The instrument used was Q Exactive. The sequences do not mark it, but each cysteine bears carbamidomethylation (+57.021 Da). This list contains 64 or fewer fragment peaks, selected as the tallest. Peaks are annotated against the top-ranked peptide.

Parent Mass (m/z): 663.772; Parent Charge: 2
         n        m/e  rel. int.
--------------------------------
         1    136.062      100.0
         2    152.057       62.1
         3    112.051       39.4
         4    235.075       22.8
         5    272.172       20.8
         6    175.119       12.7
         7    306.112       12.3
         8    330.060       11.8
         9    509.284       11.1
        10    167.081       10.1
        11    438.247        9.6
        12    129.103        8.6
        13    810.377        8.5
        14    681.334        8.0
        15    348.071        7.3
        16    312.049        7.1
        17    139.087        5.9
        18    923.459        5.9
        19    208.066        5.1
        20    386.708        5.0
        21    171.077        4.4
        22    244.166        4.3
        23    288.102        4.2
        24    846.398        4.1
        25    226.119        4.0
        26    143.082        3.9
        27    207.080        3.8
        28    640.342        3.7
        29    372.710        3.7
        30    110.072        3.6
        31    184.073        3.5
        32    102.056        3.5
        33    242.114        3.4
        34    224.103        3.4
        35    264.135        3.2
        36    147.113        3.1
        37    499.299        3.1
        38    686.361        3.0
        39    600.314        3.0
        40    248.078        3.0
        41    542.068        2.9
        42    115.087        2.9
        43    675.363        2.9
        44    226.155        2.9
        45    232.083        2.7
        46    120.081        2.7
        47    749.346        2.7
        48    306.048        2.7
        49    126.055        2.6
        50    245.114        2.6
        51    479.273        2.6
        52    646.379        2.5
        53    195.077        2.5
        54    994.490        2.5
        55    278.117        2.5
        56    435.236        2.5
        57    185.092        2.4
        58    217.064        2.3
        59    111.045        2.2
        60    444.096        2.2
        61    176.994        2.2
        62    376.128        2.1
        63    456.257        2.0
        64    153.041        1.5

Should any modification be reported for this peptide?
Yes, this peptide carries oxidation on M1 and phosphorylation on S10.

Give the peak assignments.
102.056 -> imm. E, 171.077 -> b2-CH4SO, 175.119 -> y1, 207.080 -> a2, 217.064 -> b2-H2O, 235.075 -> b2, 242.114 -> b3-CH4SO, 272.172 -> y2, 278.117 -> a3, 288.102 -> b3-H2O, 306.112 -> b3, 438.247 -> y4-H3PO4, 509.284 -> y5-H3PO4, 681.334 -> y7-H3PO4, 810.377 -> y8-H3PO4, 923.459 -> y9-H3PO4, 994.490 -> y10-H3PO4

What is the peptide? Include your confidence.
M(+15.99)SALEGDAPS(+79.97)PR, firm